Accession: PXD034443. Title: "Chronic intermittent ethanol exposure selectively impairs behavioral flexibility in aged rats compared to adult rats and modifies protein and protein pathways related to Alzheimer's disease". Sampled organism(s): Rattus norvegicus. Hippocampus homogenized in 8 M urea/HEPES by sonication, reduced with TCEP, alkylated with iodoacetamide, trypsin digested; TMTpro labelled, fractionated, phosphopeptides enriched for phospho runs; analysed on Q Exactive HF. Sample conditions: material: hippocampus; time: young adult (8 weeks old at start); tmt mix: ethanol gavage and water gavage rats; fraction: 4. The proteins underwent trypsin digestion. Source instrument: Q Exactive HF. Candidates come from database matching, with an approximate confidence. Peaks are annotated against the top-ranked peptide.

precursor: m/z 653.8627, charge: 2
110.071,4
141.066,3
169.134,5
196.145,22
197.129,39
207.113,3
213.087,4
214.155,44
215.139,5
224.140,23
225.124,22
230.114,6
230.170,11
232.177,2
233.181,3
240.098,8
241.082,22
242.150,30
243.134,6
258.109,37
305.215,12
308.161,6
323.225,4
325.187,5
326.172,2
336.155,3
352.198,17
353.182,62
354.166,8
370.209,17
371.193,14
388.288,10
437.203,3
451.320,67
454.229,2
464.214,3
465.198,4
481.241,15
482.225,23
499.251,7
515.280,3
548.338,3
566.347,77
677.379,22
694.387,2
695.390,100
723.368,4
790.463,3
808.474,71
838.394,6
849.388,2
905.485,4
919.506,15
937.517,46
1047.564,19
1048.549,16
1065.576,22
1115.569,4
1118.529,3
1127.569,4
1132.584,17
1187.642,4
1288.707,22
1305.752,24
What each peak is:
m/z 214.16: a2
m/z 215.14: internal EL-28
m/z 224.14: b2-18
m/z 225.12: b2-17
m/z 230.11: internal QE-28
m/z 240.10: internal QE-18
m/z 242.15: b2
m/z 243.13: internal EL
m/z 258.11: internal QE
m/z 305.22: intact tag
m/z 352.20: b3-18
m/z 353.18: b3-17
m/z 370.21: b3
m/z 371.19: internal LQE
m/z 451.32: y1
m/z 481.24: b4-18
m/z 482.23: b4-17
m/z 499.25: b4
m/z 548.34: y2-18
m/z 566.35: y2
m/z 677.38: y3-18
m/z 695.39: y3
m/z 723.37: b6-18
m/z 790.46: y4-18
m/z 808.47: y4
m/z 838.39: b7-18
m/z 919.51: y5-18
m/z 937.52: y5
m/z 1047.56: y6-18
m/z 1048.55: y6-17
m/z 1065.58: y6
Proposed sequence: QLQELEDK[+304.2071] - secure, 99%
Chemical formula: C50[13C]7H96N12[15N]2O20
Error: +0.6 ppm
Share of listed intensity explained: 76%
Bond coverage: 6 of 7
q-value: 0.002
Organism: Rattus norvegicus
Order not shown by the fragments: Q1-L2